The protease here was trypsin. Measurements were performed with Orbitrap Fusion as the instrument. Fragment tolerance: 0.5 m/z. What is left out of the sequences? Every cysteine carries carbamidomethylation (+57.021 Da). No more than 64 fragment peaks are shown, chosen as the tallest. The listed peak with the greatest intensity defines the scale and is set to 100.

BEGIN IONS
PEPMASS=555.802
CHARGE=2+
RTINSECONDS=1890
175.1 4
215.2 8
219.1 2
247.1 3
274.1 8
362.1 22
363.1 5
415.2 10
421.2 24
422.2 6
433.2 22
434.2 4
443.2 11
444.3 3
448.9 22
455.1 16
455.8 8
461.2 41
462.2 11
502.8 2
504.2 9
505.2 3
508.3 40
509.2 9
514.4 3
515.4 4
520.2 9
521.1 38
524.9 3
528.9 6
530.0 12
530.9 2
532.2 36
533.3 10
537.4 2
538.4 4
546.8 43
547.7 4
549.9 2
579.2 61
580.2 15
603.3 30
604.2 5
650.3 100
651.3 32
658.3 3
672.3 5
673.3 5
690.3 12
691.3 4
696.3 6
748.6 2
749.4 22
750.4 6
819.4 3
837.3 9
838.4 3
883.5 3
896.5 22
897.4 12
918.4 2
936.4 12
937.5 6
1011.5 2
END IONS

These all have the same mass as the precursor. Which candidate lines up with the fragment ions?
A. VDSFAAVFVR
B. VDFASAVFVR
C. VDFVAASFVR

Answer: C

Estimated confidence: very high, 99%
Matched peaks: {"650.3": "y6", "579.2": "y5", "546.8": "prec-H2O++", "461.2": "b4", "508.3": "y4", "532.2": "b5", "651.3": "y6 isotope", "603.3": "b6", "421.2": "y3", "749.4": "y7", "362.1": "b3", "448.9": "y8++", "896.5": "y8", "433.2": "a4", "580.2": "y5 isotope", "897.4": "y8 isotope", "936.4": "b9", "690.3": "b7", "462.2": "b4 isotope", "443.2": "b4-H2O", "533.3": "b5 isotope", "509.2": "y4 isotope", "837.3": "b8", "504.2": "a5", "274.1": "y2", "215.2": "b2", "750.4": "y7 isotope", "422.2": "y3 isotope", "937.5": "b9 isotope", "672.3": "b7-H2O", "363.1": "b3 isotope", "604.2": "b6 isotope", "691.3": "b7 isotope", "175.1": "y1", "819.4": "b8-H2O", "838.4": "b8 isotope", "444.3": "b4-H2O isotope", "918.4": "b9-H2O", "1011.5": "y9"}